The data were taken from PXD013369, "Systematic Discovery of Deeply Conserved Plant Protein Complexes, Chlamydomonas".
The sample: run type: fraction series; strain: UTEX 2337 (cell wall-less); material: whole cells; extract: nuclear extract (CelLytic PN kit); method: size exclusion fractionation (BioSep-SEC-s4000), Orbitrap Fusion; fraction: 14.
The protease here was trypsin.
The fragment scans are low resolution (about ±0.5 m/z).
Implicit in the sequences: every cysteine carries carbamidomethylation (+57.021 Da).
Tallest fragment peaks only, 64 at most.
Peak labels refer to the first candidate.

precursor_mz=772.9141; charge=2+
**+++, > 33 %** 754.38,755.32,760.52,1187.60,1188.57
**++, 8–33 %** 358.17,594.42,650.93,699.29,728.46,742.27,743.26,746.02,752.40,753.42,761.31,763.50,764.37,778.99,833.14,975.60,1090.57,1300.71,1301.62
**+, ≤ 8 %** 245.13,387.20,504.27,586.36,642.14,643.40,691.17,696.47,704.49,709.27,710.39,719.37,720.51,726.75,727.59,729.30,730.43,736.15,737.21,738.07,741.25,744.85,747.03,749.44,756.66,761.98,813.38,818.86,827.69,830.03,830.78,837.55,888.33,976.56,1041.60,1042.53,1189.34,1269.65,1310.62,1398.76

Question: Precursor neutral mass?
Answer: From (m/z − 1.00728) × 2 we get 1543.814 Da.

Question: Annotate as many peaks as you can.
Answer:
  504.27 y4
  704.49 y6
  975.60 y9
  1090.57 y10
  1187.60 y11
  594.42 y11++
  1300.71 y12
  650.93 y12++
  699.29 y13++
  245.13 b2
  358.17 b3
  1041.60 b10
  1269.65 b12
  1398.76 b13
  387.20 y3-H2O
  752.40 b7-H2O
  976.56 y9 isotope
  1188.57 y11 isotope
  1301.62 y12 isotope

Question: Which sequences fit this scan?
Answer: FPLPDSIASIVEEK
Reliability: 99%

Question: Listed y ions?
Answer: y4, y6, y9, y10, y11, y12 and y13.

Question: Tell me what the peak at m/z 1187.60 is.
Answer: Ion y11 is the peak at m/z 1187.60: the last 11 residues (PDSIASIVEEK), charge 1+.

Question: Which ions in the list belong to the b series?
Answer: b2, b3, b10, b12 and b13.